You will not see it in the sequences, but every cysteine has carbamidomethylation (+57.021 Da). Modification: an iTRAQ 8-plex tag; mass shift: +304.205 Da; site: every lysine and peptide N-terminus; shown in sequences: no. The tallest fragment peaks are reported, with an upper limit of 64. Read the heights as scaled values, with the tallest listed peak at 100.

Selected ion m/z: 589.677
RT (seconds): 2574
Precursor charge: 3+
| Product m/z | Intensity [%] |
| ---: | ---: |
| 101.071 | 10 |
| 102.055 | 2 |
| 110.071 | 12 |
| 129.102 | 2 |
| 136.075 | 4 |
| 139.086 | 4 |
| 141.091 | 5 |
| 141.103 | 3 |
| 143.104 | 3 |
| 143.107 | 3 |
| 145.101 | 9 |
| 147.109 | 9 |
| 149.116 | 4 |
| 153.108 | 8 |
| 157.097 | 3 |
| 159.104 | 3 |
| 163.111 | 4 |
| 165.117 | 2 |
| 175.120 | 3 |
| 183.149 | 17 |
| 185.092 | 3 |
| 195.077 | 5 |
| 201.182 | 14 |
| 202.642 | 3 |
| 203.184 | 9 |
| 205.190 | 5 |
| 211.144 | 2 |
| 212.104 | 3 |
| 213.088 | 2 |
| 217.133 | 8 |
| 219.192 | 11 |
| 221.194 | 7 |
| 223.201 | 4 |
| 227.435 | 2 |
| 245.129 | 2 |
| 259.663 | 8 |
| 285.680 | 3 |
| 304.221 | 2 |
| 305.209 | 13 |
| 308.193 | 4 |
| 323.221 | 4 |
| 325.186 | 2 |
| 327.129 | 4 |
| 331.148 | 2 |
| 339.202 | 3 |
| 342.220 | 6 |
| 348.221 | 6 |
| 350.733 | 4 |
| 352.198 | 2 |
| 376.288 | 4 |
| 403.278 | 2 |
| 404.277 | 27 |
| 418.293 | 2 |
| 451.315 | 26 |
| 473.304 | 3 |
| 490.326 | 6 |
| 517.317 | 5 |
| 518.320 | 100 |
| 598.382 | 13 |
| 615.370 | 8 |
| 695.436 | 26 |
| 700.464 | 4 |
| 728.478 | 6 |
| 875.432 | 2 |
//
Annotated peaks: 518.320 -> b2, 404.277 -> b1, 695.436 -> y3, 451.315 -> y1, 183.149 -> int PI-CO, 305.209 -> tag ion, 598.382 -> y2, 101.071 -> imm. Q, 217.133 -> int PF-CO, 615.370 -> b3, 348.221 -> y3²⁺, 490.326 -> a2, 376.288 -> a1, 185.092 -> int DP-CO, 212.104 -> int NP, 339.202 -> int PIQ, 211.144 -> int PI, 213.088 -> int DP, 245.129 -> int PF, 325.186 -> int NPI
Suggested sequence: VNPIQTDPFK, 99%
Molecular formula: C67[13C]14H131N19[15N]2O22 | Share of listed intensity explained: 58% | Bond coverage: 6 of 9 | Measured neutral mass: 1766.009 Da | Cleavage: one end was not made by the enzyme

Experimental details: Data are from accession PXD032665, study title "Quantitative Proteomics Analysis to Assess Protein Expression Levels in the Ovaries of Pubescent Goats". Sample species: Capra hircus. The sample: strain: Anhui white goat; material: ovary; itraq mix: prepubertal and pubertal ovaries. The sample was digested using trypsin. The measurements were made on Q Exactive HF.